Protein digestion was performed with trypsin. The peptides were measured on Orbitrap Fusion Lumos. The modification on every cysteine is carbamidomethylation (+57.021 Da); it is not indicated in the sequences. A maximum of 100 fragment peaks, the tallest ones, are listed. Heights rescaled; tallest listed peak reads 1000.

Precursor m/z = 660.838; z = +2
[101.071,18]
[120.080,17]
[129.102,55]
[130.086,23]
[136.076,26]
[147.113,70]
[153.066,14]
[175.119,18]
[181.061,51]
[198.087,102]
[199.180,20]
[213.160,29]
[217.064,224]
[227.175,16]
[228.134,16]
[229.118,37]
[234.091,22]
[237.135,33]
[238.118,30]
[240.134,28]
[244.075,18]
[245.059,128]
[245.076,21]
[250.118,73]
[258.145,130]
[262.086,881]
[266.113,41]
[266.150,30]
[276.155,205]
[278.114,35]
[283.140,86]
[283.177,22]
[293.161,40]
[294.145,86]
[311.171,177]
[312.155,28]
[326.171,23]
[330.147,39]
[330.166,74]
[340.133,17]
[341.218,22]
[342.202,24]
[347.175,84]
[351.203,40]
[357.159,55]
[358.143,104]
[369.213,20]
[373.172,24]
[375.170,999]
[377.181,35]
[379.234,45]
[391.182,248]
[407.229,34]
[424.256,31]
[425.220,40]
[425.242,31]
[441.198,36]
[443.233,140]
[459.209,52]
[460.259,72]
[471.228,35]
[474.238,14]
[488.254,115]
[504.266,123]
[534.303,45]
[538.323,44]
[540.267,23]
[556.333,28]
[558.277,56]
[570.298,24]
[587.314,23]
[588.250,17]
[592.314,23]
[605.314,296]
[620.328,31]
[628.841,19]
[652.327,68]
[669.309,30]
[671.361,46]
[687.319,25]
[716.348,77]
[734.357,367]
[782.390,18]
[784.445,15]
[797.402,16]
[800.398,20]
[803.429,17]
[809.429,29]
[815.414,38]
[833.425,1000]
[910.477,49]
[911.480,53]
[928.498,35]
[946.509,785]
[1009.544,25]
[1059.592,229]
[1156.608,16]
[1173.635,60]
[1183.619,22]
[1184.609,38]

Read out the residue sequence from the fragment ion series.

For the precursor at m/z 660.838 in charge state 2+, the neutral mass is 1319.661 Da.

y fragments, read from the C-terminus, starting with one water and one proton (19.018):
y1 147.113: +128.095 = K
y2 276.155: +129.042 = E
y3 391.182: +115.027 = D
y4 504.266: +113.084 = L/I
y5 605.314: +101.048 = T
y6 734.357: +129.043 = E
y7 833.425: +99.068 = V
y8 946.509: +113.084 = L/I
y9 1059.592: +113.083 = L/I
y10 1173.635: +114.043 = N
MH+ - last y ion: 147.03 = M(+15.99)

b series, N-terminal residue first, counted from a proton (1.007):
b2 262.086: +261.079 = a gap that may be C(+57.02) + T, or M(+15.99) + N (this step gives no order)
b3 375.170: +113.084 = L/I
b4 488.254: +113.084 = L/I

Matched to M(ox)NLIVETIDEK, 1319.664 Da calc. The masses do not tell L from I, so that choice is not read from the ladders.

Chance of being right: 99%
Fragment matches:
y7: 833.425
b3: 375.170
b2: 262.086
y8: 946.509
y6: 734.357
y5: 605.314
y3: 391.182
y9: 1059.592
y2: 276.155
b3-CH4SO: 311.171
y2-H2O: 258.145
b2-NH3: 245.059
y4: 504.266
b4: 488.254
b3-NH3: 358.143
b2-CH4SO: 198.087
a3: 347.175
y6-H2O: 716.348
internal-VET: 330.166
a4: 460.259
y1: 147.113
p-NH3^2+: 652.327
y10: 1173.635
y1-H2O: 129.102
b3-H2O: 357.159
internal-ETID: 459.209
y7-H2O: 815.414
internal-VE: 229.118
b4-NH3: 471.228
y8-H2O: 928.498
b4-CH4SO: 424.256
internal-IV: 213.160
internal-VET-H2O: 312.155
y3-H2O: 373.172
b5-NH3: 570.298
internal-IVE: 342.202
y1-NH3: 130.086
a2: 234.091
internal-NLI: 341.218
internal-DE: 245.076
internal-LI-CO: 199.180
p-CH4SO^2+: 628.841
b2-H2O: 244.075
internal-LI: 227.175
internal-NL: 228.134
y10-NH3: 1156.608